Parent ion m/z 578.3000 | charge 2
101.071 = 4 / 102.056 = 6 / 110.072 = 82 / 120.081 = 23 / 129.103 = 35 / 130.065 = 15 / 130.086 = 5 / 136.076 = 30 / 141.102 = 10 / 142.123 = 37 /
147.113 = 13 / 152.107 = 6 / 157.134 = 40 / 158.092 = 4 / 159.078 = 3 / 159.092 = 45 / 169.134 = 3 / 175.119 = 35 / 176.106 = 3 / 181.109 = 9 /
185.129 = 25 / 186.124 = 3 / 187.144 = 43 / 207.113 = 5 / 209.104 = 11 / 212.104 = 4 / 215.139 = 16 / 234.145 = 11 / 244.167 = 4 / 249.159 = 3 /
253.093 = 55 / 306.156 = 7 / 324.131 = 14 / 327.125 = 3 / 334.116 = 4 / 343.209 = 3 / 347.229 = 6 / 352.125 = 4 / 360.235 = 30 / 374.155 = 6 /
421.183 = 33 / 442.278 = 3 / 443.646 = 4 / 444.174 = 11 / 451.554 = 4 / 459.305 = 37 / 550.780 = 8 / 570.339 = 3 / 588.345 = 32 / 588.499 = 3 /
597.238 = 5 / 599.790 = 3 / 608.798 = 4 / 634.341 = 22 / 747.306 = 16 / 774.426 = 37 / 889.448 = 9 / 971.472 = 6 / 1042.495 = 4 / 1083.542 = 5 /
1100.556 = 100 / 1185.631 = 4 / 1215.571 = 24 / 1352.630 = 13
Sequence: LASSYGTEISK, 99%
Formula: C50H82N12O19 | Precursor error: +3.1 ppm | Explained intensity: 19% | From protein: HTH-like domain-containing protein (HMPREF9195_01794, A0AA87NPL6) | Location: 53-63 | Neutral mass: 1154.585 Da
Matched peaks: [(102.056, "imm. E"), (129.103, "y1-18"), (130.086, "y1-17"), (136.076, "imm. Y"), (147.113, "y1"), (157.134, "a2"), (185.129, "b2"), (234.145, "y2"), (244.167, "a3"), (347.229, "y3"), (634.341, "y6"), (971.472, "y9")]

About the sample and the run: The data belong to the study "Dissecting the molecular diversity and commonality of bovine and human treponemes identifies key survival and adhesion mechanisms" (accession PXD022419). Sample conditions: material: cell pellet. Cleavage enzyme: trypsin. Instrument of acquisition: Q Exactive.